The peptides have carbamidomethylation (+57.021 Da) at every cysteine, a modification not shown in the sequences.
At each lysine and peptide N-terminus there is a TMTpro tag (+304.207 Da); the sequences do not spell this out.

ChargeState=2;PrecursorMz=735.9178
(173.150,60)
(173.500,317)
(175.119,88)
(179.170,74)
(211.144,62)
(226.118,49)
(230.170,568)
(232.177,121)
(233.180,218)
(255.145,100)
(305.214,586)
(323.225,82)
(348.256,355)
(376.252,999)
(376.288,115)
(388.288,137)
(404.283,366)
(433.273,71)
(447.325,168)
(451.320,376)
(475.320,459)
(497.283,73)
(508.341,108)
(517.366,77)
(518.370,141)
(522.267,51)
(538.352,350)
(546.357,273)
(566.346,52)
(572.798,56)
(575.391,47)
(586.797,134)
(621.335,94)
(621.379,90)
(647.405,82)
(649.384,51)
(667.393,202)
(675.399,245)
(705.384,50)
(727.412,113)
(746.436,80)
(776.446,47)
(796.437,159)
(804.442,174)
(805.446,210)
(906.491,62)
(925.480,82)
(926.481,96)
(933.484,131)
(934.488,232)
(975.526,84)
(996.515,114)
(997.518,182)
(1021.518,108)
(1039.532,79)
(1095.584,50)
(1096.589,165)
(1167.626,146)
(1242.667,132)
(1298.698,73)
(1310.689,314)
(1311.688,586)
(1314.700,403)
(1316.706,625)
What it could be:
1. AVAEEESK | 99%
Molecular formula: C51[13C]14H109N11[15N]4O22 | Theoretical neutral mass: 1469.8223 Da | Neutral mass: 1469.821 Da | Order not shown by the fragments: none
Ion assignments: 305.214 whole tag | 348.256 a1 | 376.252 b1 | 447.325 a2 | 451.320 y1 | 475.320 b2 | 538.352 y2 | 546.357 b3 | 647.405 a4 | 649.384 y3-H2O | 667.393 y3 | 675.399 b4 | 776.446 a5 | 796.437 y4 | 804.442 b5 | 925.480 y5 | 926.481 y5 isotope | 933.484 b6 | 996.515 y6 | 1095.584 y7

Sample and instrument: Species of origin: Rattus norvegicus. Digestion of the proteins employed trypsin. Note that the data were acquired on Orbitrap Fusion with HCD fragmentation.